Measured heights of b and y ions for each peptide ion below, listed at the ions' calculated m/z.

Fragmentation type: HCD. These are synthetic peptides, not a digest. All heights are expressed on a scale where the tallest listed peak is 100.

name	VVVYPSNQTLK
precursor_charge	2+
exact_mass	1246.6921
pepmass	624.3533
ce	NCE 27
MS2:
199.144 = 61 b2, 298.213 = 40 b3, 361.245 = 1 y3, 394.219 = 30 y7²⁺, 461.276 = 4 b4
475.751 = 14 y8²⁺, 525.285 = 1 y9²⁺, 603.346 = 1 y5, 690.378 = 4 y6, 787.431 = 100 y7
950.494 = 44 y8, 1049.563 = 45 y9, 1148.631 = 1 y10

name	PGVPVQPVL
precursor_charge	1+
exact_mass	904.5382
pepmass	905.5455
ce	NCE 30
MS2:
132.102 = 3 y1, 155.081 = 16 b2, 231.170 = 12 y2, 254.150 = 43 b3, 328.223 = 37 y3
351.203 = 24 b4, 450.271 = 29 b5, 456.282 = 20 y4, 578.330 = 100 b6, 652.403 = 60 y6
675.382 = 6 b7, 751.471 = 4 y7, 774.451 = 16 b8

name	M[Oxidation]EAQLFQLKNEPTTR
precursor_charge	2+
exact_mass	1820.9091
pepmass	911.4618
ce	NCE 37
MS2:
175.119 = 40 y1, 276.167 = 8 y2, 277.085 = 59 b2, 348.122 = 67 b3, 474.267 = 93 y4
476.181 = 30 b4, 603.310 = 8 y5, 717.353 = 51 y6, 845.448 = 83 y7, 958.532 = 68 y8
1086.590 = 64 y9, 1233.659 = 100 y10, 1346.743 = 38 y11

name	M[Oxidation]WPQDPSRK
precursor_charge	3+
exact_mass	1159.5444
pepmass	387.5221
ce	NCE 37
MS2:
147.113 = 15 y1, 244.153 = 40 y4²⁺, 303.214 = 7 y2, 334.122 = 10 b2, 365.696 = 2 y6²⁺
390.246 = 75 y3, 414.222 = 4 y7²⁺, 431.175 = 3 b3, 487.299 = 100 y4, 602.326 = 10 y5
730.384 = 12 y6, 827.437 = 2 y7

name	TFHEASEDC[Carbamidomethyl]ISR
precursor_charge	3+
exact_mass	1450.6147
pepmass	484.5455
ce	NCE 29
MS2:
175.119 = 18 y1, 188.121 = 2 y3²⁺, 262.151 = 100 y2, 268.136 = 17 y4²⁺, 293.635 = 3 b5²⁺
325.650 = 5 y5²⁺, 337.151 = 4 b6²⁺, 375.235 = 85 y3, 386.182 = 18 b3, 401.672 = 5 b7²⁺
459.185 = 13 b8²⁺, 515.225 = 24 b4, 535.266 = 70 y4, 586.262 = 28 b5, 602.257 = 4 y10²⁺
650.293 = 58 y5, 673.294 = 21 b6, 779.335 = 9 y6, 802.337 = 10 b7, 866.367 = 4 y7
917.364 = 20 b8, 937.404 = 1 y8, 1077.394 = 7 b9

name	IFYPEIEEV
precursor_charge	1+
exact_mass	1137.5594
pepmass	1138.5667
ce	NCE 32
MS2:
118.086 = 4 y1, 247.129 = 12 y2, 261.160 = 75 b2, 376.171 = 5 y3, 424.223 = 23 b3
489.255 = 13 y4, 521.276 = 6 b4, 650.318 = 19 b5, 715.351 = 100 y6, 763.403 = 7 b6
878.414 = 27 y7

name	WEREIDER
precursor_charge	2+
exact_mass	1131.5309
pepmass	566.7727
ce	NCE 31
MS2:
175.119 = 13 y1, 304.162 = 100 y2, 316.129 = 1 b2, 409.212 = 5 y6²⁺, 472.230 = 2 b3
532.273 = 2 y4, 601.273 = 2 b4, 661.315 = 3 y5, 714.357 = 1 b5, 829.384 = 82 b6
958.427 = 5 b7

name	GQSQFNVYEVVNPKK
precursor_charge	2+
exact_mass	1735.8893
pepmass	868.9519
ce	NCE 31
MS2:
147.113 = 11 y1, 186.087 = 52 b2, 273.119 = 21 b3, 275.208 = 12 y2, 372.261 = 64 y3
486.303 = 50 y4, 548.246 = 11 b5, 585.372 = 28 y5, 668.867 = 3 y11²⁺, 684.440 = 23 y6
761.358 = 11 b7, 776.412 = 24 y13²⁺, 813.483 = 34 y7, 976.546 = 100 y8, 1053.464 = 4 b9
1075.615 = 35 y9, 1189.658 = 59 y10, 1251.600 = 3 b11, 1336.726 = 52 y11, 1464.785 = 10 y12
1551.817 = 11 y13

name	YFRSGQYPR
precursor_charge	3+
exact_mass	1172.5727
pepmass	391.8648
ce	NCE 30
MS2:
136.589 = 2 y2²⁺, 175.119 = 15 y1, 272.172 = 24 y2, 432.228 = 22 y7²⁺, 435.235 = 12 y3
467.240 = 1 b3, 505.762 = 100 y8²⁺, 563.294 = 2 y4, 611.294 = 4 b5, 620.315 = 2 y5
707.347 = 6 y6, 739.352 = 9 b6

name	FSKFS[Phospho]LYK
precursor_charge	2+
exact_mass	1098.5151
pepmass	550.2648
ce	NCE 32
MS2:
147.113 = 100 y1, 235.108 = 43 b2, 310.176 = 29 y2, 423.260 = 17 y3, 433.215 = 26 y6²⁺
476.731 = 34 y7²⁺, 510.271 = 29 b4, 865.422 = 29 y6, 952.454 = 46 y7

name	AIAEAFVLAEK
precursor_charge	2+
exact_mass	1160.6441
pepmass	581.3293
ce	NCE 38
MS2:
147.113 = 13 y1, 185.128 = 100 b2, 256.166 = 22 b3, 276.155 = 17 y2, 347.193 = 43 y3
385.208 = 7 b4, 456.245 = 2 b5, 460.277 = 45 y4, 559.345 = 17 y5, 702.382 = 3 b7
706.413 = 14 y6, 777.451 = 20 y7, 906.493 = 10 y8, 977.530 = 26 y9

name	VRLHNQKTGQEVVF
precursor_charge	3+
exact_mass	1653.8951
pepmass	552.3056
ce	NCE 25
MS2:
166.086 = 37 y1, 256.177 = 2 b2, 265.155 = 25 y2, 374.714 = 1 b6²⁺, 506.320 = 5 b4
581.826 = 3 b10²⁺, 620.363 = 2 b5, 646.347 = 25 b11²⁺, 695.881 = 100 b12²⁺, 745.415 = 41 b13²⁺
748.421 = 2 b6

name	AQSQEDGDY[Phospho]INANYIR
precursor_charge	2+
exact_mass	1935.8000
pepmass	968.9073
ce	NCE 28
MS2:
175.119 = 28 y1, 200.103 = 49 b2, 287.135 = 15 b3, 288.203 = 20 y2, 415.194 = 4 b4
451.266 = 22 y3, 544.236 = 11 b5, 565.309 = 36 y4, 636.346 = 30 y5, 639.779 = 3 y10²⁺
659.263 = 5 b6, 750.389 = 79 y6, 825.843 = 4 y13²⁺, 863.473 = 41 y7, 869.359 = 16 y14²⁺
1074.341 = 4 b9, 1106.503 = 35 y8, 1187.425 = 4 b10, 1221.530 = 21 y9, 1278.551 = 100 y10
1393.578 = 84 y11, 1522.621 = 31 y12, 1737.712 = 23 y14

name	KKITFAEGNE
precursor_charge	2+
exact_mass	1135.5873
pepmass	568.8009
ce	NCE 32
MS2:
148.060 = 100 y1, 257.197 = 35 b2, 262.103 = 49 y2, 319.125 = 34 y3, 370.281 = 52 b3
409.742 = 10 b7²⁺, 438.253 = 17 b8²⁺, 448.167 = 18 y4, 471.329 = 37 b4, 495.274 = 25 b9²⁺
519.205 = 10 y5, 618.397 = 56 b5, 666.273 = 13 y6, 689.434 = 55 b6, 818.477 = 62 b7
875.499 = 61 b8, 989.541 = 48 b9, 1008.500 = 13 y9